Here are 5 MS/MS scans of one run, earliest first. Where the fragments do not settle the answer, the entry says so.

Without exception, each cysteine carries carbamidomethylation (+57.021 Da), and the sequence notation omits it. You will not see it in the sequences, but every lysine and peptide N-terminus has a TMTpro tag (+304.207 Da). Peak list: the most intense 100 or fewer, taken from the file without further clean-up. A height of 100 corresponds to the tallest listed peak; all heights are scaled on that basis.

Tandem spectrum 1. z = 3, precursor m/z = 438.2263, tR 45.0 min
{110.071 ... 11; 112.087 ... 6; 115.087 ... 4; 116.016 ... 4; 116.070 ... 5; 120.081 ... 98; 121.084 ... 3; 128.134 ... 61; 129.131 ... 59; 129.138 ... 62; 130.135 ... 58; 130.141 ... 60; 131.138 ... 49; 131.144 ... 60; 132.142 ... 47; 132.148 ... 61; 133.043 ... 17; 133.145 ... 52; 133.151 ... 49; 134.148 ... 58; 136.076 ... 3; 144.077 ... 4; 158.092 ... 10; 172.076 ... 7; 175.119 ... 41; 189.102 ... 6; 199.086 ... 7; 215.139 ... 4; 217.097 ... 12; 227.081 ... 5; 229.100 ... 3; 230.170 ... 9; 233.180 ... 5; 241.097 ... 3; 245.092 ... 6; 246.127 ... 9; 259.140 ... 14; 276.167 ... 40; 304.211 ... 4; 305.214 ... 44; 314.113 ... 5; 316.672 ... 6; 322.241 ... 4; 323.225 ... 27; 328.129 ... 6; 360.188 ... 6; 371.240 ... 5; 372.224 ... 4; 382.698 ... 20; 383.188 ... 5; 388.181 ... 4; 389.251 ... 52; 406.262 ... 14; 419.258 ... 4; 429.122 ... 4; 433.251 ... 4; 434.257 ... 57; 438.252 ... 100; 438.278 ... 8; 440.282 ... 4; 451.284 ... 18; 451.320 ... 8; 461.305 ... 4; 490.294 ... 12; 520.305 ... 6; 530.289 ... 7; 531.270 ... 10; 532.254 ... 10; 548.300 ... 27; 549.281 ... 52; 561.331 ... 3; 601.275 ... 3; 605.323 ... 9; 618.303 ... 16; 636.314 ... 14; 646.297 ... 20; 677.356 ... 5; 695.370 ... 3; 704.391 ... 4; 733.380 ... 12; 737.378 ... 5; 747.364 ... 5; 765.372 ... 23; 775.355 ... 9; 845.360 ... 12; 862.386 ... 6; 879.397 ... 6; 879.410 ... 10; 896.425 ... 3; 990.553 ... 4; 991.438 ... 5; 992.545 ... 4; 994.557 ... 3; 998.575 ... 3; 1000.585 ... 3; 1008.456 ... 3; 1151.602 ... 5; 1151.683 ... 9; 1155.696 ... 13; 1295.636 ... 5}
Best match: ENFS(-18.01)CLTR (very likely)
Molecular formula: C50[13C]7H90N14[15N]2O17S
Explained intensity: 73%
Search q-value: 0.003
Taxon: Rattus norvegicus
Peaks accounted for:
- 175.119: y1
- 276.167: y2
- 389.251: y3
- 549.281: y4
- 618.303: y5
- 765.372: y6
- 383.188: y6^2
- 879.410: y7
- 434.257: b1
- 548.300: b2
- 695.370: b3
- 158.092: y1-17
- 259.140: y2-17
- 371.240: y3-18
- 372.224: y3-17
- 532.254: y4-17
- 601.275: y5-17
- 862.386: y7-17
- 530.289: b2-18
- 531.270: b2-17
- 677.356: b3-18
- 747.364: b4-17
- 406.262: a1
- 520.305: a2
- 189.102: int(FS(-18.01)-28)
- 199.086: int(FS(-18.01)-18)
- 215.139: int(LT)
- 217.097: int(FS(-18.01))
- 112.087: immonium R-17
- 120.081: immonium F
- 133.043: immonium C(cam)
- 305.214: intact tag
- 128.134: reporter ion
- 129.131: reporter ion
- 129.138: reporter ion
- 130.135: reporter ion
- 130.141: reporter ion
- 131.138: reporter ion
- 131.144: reporter ion
- 132.142: reporter ion
- 132.148: reporter ion
- 133.145: reporter ion
- 133.151: reporter ion
- 134.148: reporter ion
- 121.084: immonium F iso1

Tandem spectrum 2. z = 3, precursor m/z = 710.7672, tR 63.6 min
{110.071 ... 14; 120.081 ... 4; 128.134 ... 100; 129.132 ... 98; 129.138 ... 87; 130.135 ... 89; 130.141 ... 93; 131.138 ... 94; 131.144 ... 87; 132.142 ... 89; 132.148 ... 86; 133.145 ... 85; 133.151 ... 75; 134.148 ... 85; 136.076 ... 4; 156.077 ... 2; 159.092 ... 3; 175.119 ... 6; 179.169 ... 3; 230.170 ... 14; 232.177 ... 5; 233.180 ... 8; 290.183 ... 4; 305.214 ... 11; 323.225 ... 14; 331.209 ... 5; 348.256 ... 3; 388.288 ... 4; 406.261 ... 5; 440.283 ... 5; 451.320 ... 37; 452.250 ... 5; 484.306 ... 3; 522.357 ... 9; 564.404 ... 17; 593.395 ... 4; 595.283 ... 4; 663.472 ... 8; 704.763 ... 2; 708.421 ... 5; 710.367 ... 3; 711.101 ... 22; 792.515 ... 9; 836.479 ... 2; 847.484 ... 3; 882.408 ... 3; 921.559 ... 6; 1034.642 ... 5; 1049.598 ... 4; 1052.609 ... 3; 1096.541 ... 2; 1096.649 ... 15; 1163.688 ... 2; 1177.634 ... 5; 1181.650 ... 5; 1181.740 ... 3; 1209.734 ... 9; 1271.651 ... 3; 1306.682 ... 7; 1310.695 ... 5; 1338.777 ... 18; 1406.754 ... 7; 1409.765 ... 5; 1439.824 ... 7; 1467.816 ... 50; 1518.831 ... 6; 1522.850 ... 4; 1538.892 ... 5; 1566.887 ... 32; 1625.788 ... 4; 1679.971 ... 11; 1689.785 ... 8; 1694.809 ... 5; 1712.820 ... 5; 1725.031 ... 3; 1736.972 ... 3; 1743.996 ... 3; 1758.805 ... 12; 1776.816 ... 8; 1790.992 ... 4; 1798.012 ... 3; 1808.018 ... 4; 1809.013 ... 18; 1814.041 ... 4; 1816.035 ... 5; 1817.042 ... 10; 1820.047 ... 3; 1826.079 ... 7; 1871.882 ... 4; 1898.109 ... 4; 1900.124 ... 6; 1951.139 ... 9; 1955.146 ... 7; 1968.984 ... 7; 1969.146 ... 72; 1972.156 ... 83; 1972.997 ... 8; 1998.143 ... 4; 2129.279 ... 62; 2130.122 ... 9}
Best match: TKEELEEVIK (near certain)
Molecular formula: C77[13C]21H167N15[15N]6O29
Explained intensity: 69%
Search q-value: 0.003
Taxon: Rattus norvegicus
Peptide ends: one end was not made by the enzyme
Peaks accounted for:
- 451.320: y1
- 564.404: y2
- 663.472: y3
- 792.515: y4
- 921.559: y5
- 1034.642: y6
- 1163.688: y7
- 1725.031: y9
- 406.261: b1
- 484.306: b3^2
- 1096.649: b4
- 1209.734: b5
- 1338.777: b6
- 1467.816: b7
- 1566.887: b8
- 1679.971: b9
- 1181.740: a5
- 1439.824: a7
- 1538.892: a8
- 704.763: parent-18^3
- 305.214: intact tag
- 128.134: reporter ion
- 129.132: reporter ion
- 129.138: reporter ion
- 130.135: reporter ion
- 130.141: reporter ion
- 131.138: reporter ion
- 131.144: reporter ion
- 132.142: reporter ion
- 132.148: reporter ion
- 133.145: reporter ion
- 133.151: reporter ion
- 134.148: reporter ion

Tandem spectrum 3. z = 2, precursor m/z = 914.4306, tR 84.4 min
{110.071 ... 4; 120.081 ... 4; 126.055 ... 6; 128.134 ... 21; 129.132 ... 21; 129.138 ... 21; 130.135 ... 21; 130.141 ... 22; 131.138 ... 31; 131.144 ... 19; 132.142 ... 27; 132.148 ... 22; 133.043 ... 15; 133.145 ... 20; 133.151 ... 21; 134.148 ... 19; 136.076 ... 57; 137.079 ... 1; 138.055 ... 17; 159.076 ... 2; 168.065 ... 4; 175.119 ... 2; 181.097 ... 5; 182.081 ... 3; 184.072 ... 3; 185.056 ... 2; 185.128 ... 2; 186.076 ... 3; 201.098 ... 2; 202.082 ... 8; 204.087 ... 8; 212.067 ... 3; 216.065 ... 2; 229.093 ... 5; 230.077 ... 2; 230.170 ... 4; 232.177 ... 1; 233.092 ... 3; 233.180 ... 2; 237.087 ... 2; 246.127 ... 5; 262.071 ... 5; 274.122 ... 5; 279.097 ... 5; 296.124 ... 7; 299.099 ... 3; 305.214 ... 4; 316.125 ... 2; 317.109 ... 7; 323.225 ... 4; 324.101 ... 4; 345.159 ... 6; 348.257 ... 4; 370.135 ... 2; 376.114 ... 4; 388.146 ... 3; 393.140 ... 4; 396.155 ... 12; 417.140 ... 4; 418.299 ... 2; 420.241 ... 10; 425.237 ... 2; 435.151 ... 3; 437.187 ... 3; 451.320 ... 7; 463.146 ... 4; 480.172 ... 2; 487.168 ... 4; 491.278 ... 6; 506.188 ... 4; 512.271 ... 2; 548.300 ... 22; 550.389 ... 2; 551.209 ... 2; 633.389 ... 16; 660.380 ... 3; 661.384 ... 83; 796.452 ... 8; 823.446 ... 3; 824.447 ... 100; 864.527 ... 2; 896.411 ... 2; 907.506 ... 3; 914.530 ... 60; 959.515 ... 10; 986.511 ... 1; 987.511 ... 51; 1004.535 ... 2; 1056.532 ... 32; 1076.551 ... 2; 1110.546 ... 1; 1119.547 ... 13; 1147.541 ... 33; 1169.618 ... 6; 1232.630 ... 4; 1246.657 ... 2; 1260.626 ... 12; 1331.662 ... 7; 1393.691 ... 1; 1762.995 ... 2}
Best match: DAGIYYCLASNNY (near certain)
Molecular formula: C75[13C]7H119N17[15N]2O26S
Explained intensity: 75%
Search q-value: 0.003
Taxon: Rattus norvegicus
Peptide ends: one end was not made by the enzyme
Peaks accounted for:
- 182.081: y1
- 296.124: y2
- 420.241: b1
- 491.278: b2
- 548.300: b3
- 661.384: b4
- 824.447: b5
- 987.511: b6
- 1147.541: b7
- 1260.626: b8
- 1331.662: b9
- 279.097: y2-17
- 393.140: y3-17
- 480.172: y4-17
- 551.209: y5-17
- 633.389: a4
- 796.452: a5
- 959.515: a6
- 1119.547: a7
- 1232.630: a8
- 159.076: int(AS)
- 184.072: int(SN-18)
- 185.128: int(LA)
- 201.098: int(NN-28)
- 202.082: int(SN)
- 229.093: int(NN)
- 246.127: int(CL-28)
- 274.122: int(CL)
- 316.125: int(SNN)
- 324.101: int(YC)
- 345.159: int(CLA)
- 437.187: int(YCL)
- 487.168: int(YYC)
- 133.043: immonium C(cam)
- 136.076: immonium Y
- 305.214: intact tag
- 128.134: reporter ion
- 129.132: reporter ion
- 129.138: reporter ion
- 130.135: reporter ion
- 130.141: reporter ion
- 131.138: reporter ion
- 131.144: reporter ion
- 132.142: reporter ion
- 132.148: reporter ion
- 133.145: reporter ion
- 133.151: reporter ion
- 134.148: reporter ion
- 137.079: immonium Y iso1

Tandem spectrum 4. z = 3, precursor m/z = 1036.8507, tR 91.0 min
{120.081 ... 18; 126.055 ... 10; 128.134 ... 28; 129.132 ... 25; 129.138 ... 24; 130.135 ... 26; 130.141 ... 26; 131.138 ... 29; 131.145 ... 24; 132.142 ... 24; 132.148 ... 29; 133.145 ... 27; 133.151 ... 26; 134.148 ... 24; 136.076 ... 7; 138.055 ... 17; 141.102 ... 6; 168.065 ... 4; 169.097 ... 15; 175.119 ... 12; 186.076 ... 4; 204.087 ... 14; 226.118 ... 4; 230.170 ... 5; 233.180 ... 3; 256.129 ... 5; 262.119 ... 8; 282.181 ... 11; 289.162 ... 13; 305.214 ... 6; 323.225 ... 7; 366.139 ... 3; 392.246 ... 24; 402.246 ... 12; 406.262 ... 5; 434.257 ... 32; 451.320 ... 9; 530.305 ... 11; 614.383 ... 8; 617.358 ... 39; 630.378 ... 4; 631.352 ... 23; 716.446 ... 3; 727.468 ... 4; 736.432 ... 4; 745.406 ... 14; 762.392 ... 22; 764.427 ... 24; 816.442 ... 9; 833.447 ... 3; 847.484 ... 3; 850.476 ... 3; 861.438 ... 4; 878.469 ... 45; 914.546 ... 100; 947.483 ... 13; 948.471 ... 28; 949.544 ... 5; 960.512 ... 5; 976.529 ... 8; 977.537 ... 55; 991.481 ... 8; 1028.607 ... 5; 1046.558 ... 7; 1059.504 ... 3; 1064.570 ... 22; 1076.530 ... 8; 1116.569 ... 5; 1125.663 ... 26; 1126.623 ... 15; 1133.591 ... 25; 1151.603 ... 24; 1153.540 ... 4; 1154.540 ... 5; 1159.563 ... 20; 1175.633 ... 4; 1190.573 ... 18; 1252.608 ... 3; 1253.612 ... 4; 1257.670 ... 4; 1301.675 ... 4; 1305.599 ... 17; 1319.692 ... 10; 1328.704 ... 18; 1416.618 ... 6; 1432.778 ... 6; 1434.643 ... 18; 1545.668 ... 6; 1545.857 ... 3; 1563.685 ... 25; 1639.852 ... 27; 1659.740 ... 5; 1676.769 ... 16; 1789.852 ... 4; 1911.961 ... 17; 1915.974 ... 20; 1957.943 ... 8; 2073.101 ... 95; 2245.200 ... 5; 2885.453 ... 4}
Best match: SPQFNVSSPALLEEDNQWMTQINR (near certain)
Molecular formula: C129[13C]7H211N35[15N]2O44S
Explained intensity: 62%
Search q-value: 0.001
Taxon: Rattus norvegicus
Peptide ends: one end was not made by the enzyme
Peaks accounted for:
- 175.119: y1
- 289.162: y2
- 402.246: y3
- 530.305: y4
- 631.352: y5
- 762.392: y6
- 948.471: y7
- 1076.530: y8
- 1190.573: y9
- 1305.599: y10
- 1434.643: y11
- 1563.685: y12
- 1676.769: y13
- 1789.852: y14
- 1957.943: y16
- 392.246: b1
- 617.358: b3
- 764.427: b4
- 878.469: b5
- 977.537: b6
- 1064.570: b7
- 1151.603: b8
- 1319.692: b10
- 1432.778: b11
- 1545.857: b12
- 1059.504: y8-17
- 1545.668: y12-18
- 1659.740: y13-17
- 861.438: b5-17
- 960.512: b6-17
- 1046.558: b7-18
- 1133.591: b8-18
- 1301.675: b10-18
- 736.432: a4
- 850.476: a5
- 949.544: a6
- 141.102: int(PA-28)
- 169.097: int(PA)
- 226.118: int(PQ)
- 256.129: int(SPA)
- 262.119: int(FN)
- 282.181: int(PAL)
- 120.081: immonium F
- 305.214: intact tag
- 128.134: reporter ion
- 129.132: reporter ion
- 129.138: reporter ion
- 130.135: reporter ion
- 130.141: reporter ion
- 131.138: reporter ion
- 131.145: reporter ion
- 132.142: reporter ion
- 132.148: reporter ion
- 133.145: reporter ion
- 133.151: reporter ion
- 134.148: reporter ion

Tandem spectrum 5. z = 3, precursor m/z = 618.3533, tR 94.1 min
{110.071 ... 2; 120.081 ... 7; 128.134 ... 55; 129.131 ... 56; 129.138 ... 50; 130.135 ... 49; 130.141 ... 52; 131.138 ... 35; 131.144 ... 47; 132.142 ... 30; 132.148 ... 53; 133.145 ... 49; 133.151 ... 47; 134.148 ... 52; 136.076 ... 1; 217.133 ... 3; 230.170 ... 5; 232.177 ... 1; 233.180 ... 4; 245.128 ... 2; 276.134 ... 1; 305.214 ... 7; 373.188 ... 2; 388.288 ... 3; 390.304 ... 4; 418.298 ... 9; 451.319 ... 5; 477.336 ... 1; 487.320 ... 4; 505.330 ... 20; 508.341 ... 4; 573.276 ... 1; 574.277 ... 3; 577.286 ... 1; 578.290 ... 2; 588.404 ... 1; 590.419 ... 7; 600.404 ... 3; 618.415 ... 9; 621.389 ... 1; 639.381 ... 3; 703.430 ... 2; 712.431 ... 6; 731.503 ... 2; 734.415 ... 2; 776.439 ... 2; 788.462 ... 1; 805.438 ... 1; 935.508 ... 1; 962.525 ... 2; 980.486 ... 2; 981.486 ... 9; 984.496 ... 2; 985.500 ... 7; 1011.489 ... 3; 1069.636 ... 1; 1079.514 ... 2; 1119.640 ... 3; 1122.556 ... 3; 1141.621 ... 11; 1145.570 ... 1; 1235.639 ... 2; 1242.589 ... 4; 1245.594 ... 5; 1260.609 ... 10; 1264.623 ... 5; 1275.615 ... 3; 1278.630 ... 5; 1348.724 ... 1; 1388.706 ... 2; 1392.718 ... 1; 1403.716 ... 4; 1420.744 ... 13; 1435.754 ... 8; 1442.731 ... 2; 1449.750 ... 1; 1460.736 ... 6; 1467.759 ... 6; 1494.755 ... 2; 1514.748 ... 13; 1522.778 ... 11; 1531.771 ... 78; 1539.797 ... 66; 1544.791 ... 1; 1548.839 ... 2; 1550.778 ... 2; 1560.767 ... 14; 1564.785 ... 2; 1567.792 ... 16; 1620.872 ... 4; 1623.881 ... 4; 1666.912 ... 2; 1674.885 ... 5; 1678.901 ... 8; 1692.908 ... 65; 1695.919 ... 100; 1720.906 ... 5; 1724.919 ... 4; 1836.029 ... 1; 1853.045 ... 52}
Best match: LSLLCIDFNK with a sodium ion in place of a proton (+21.982 Da); the site is not settled (toss-up)
Peaks accounted for:
- 451.319: y1
- 712.431: y3
- 962.525: y5
- 1122.556: y6
- 1235.639: y7
- 1348.724: y8
- 1435.754: y9
- 418.298: b1
- 505.330: b2
- 731.503: b4
- 1141.621: b7
- 487.320: b2-18
- 600.404: b3-18
- 390.304: a1
- 477.336: a2
- 590.419: a3
- 1853.045: parent
- 120.081: immonium F
- 305.214: intact tag
- 128.134: reporter ion
- 129.131: reporter ion
- 129.138: reporter ion
- 130.135: reporter ion
- 130.141: reporter ion
- 131.138: reporter ion
- 131.144: reporter ion
- 132.142: reporter ion
- 132.148: reporter ion
- 133.145: reporter ion
- 133.151: reporter ion
- 134.148: reporter ion

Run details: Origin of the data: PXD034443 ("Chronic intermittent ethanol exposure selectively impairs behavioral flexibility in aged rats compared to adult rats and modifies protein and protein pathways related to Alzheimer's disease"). Organism of origin: Rattus norvegicus. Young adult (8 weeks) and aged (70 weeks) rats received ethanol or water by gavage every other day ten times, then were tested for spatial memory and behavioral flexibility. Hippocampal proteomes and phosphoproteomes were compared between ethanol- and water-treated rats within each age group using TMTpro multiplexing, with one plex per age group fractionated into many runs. Sample details: material: hippocampus; time: aged (70 weeks old at start); tmt mix: ethanol gavage and water gavage rats; fraction: 23. Protease for the digest: trypsin. Measurements were performed with Q Exactive HF as the instrument.